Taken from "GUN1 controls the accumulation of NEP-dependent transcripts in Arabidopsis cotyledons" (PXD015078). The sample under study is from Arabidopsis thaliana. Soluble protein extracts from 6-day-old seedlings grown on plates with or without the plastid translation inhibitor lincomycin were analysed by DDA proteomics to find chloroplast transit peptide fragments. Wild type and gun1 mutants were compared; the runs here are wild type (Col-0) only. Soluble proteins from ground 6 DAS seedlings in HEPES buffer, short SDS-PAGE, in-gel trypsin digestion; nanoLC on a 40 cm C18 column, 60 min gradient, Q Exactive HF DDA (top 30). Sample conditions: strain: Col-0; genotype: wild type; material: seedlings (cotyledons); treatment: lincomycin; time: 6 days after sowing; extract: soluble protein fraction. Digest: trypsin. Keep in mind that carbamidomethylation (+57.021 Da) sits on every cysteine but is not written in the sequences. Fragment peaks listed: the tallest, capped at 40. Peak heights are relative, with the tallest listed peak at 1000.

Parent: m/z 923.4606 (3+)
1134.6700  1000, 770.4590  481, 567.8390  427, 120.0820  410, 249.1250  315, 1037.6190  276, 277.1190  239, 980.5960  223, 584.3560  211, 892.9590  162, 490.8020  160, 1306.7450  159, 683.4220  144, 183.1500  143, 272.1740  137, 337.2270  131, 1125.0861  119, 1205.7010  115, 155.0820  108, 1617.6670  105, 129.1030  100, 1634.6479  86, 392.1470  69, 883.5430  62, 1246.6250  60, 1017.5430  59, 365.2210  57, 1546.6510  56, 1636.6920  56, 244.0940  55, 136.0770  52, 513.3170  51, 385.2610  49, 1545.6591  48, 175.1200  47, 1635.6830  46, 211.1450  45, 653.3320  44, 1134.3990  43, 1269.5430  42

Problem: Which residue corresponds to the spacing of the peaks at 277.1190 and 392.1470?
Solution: Delta = 115.0280; match: aspartate (D) (residue mass 115.0269).

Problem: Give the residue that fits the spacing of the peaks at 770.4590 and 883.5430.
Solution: The gap amounts to 113.0840; the matching residue is leucine or isoleucine (L/I) at residue mass 113.0841.

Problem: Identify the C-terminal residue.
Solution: R, arginine.

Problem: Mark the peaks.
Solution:
ion	m/z
y1 +R	175.1200
y2 +P	272.1740
y3 +L	385.2610
y4 +Q	513.3170
y5 +A	584.3560
y6 +V	683.4220
y7 +S	770.4590
y8 +I	883.5430
y9 +P	980.5960
y9^2+	490.8020
y10 +G	1037.6190
y11 +P	1134.6700
y11^2+	567.8390
y12 +A	1205.7010
y13 +T	1306.7450
y23^2+	1125.0861
y25^2+ +DQ	1246.6250
b2 +FE	277.1190
b3 +D	392.1470
b15-H2O	1545.6591
b15-NH3	1546.6510
b16-NH3	1617.6670
a2	249.1250
internal PG	155.0820
internal PI-CO	183.1500
internal PI	211.1450
internal DQ	244.0940
internal PGPI	365.2210
immonium F	120.0820

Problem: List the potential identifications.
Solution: FEDQSETSSSHGGITAPGPISVAQLPR (high)

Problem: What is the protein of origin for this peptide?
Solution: Protein argonaute 4 (AGO4, Q9ZVD5), residues 886 to 912; the same sequence is also encoded elsewhere (other genes: 4).

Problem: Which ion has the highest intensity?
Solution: The peak at m/z 1134.6700 comes from y11, that is, the last 11 residues (PGPISVAQLPR), charge 1+.